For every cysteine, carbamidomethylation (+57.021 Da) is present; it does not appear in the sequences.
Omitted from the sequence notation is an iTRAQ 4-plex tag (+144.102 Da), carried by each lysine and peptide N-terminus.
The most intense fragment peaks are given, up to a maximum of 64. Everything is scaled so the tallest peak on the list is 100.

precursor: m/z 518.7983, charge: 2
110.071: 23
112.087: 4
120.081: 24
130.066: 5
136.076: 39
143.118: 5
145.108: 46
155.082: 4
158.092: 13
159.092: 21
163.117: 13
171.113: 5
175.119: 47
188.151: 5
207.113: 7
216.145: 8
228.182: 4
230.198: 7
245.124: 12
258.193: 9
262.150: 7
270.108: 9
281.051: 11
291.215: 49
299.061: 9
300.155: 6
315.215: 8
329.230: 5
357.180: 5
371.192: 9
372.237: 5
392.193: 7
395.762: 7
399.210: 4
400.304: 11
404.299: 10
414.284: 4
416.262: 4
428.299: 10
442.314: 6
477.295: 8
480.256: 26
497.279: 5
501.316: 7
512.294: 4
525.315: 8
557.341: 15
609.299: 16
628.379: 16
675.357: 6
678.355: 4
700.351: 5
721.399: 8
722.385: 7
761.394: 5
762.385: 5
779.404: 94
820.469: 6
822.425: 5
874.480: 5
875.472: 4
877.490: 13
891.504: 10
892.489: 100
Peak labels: 175.119 (y_1), 262.150 (y_2), 480.256 (y_4), 609.299 (y_5), 722.385 (y_6), 779.404 (y_7), 258.193 (b_1), 315.215 (b_2), 428.299 (b_3), 557.341 (b_4), 628.379 (b_5), 158.092 (y_1-NH3), 245.124 (y_2-NH3), 392.193 (y_3-NH3), 761.394 (y_7-H2O), 762.385 (y_7-NH3), 230.198 (a_1), 400.304 (a_3), 300.155 (GIE internal), 371.192 (GIEA internal), 112.087 (imm. R-NH3), 120.081 (imm. F), 145.108 (intact tag)
Putative IDs:
* IGIEAFSR (prob. 99%)
Error: -1.4 ppm
Intensity explained: 46%
From protein: Lysophosphatidylcholine acyltransferase 2B (Lpcat2b, Q9D5U0)
Protein positions: 375-382
Organism: Mus musculus
Residues the ladder does not order: none

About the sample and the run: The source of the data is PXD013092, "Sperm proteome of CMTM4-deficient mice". The biological material was derived from Mus musculus. Enzyme: trypsin. The instrument used was Q Exactive.